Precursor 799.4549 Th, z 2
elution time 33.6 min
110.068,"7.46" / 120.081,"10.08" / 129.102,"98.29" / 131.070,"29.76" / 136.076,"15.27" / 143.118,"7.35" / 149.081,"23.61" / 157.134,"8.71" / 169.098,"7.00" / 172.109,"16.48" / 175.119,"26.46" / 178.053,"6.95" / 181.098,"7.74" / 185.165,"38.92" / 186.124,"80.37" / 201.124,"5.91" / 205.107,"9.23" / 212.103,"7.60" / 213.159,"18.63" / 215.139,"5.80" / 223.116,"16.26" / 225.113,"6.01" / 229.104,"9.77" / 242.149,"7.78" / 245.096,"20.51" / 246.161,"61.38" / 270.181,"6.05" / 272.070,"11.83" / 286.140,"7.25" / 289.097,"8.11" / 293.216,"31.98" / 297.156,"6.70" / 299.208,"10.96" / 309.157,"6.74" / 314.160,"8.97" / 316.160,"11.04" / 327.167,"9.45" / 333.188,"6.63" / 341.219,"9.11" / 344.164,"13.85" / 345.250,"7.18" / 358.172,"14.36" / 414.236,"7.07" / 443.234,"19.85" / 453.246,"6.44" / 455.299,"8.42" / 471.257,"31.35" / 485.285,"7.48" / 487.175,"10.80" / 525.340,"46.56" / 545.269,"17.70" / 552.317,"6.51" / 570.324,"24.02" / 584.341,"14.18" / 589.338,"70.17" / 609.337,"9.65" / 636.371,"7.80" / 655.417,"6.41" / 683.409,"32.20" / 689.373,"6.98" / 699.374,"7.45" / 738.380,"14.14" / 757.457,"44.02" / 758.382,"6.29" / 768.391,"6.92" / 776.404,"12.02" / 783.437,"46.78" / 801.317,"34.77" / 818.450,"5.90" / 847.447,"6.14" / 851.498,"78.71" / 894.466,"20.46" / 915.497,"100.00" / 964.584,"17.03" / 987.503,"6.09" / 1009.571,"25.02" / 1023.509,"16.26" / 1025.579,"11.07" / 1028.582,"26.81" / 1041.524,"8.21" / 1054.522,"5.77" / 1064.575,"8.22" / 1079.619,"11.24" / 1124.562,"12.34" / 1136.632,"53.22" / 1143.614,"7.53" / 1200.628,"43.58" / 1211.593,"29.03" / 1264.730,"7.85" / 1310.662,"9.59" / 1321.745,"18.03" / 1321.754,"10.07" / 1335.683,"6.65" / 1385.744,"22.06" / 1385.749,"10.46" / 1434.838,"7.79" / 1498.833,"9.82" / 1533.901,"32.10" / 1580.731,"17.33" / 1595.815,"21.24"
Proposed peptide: VLGKGDLPTQPM[Oxidation]VVK
Match probability: 0.99
Theoretical neutral mass: 1596.8909 Da
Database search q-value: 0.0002
Order not shown by the fragments: T9-Q10, P11-M12, V13-K15
Fragment annotation:
m/z 129.102: y1-H2O
m/z 185.165: a2
m/z 213.159: b2
m/z 270.181: b3
m/z 286.140: int GDL
m/z 299.208: int LGK
m/z 309.157: int PTQ-H2O
m/z 327.167: int PTQ
m/z 344.164: int PM[Oxidation]V
m/z 345.250: y3
m/z 358.172: int GKGD
m/z 414.236: int KGDL
m/z 443.234: int PM[Oxidation]VV
m/z 455.299: b5
m/z 525.340: y5-CH4SO
m/z 552.317: b6-H2O
m/z 570.324: b6
m/z 589.338: y5
m/z 655.417: a7
m/z 683.409: b7
m/z 818.450: y7
m/z 851.498: y8-CH4SO
m/z 915.497: y8
m/z 964.584: y9-CH4SO
m/z 1009.571: b10
m/z 1028.582: y9
m/z 1136.632: y11-CH4SO
m/z 1143.614: y10
m/z 1200.628: y11
m/z 1264.730: y12-CH4SO
m/z 1321.745: y13-CH4SO
m/z 1385.744: y13
m/z 1434.838: y14-CH4SO
m/z 1498.833: y14

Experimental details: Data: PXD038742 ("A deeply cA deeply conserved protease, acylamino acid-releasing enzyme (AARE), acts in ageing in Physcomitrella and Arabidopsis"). Sample conditions: organism: Physcomitrella patens. The peptides come from proteins digested with trypsin. The mass spectrometer used for acquisition was Q Exactive.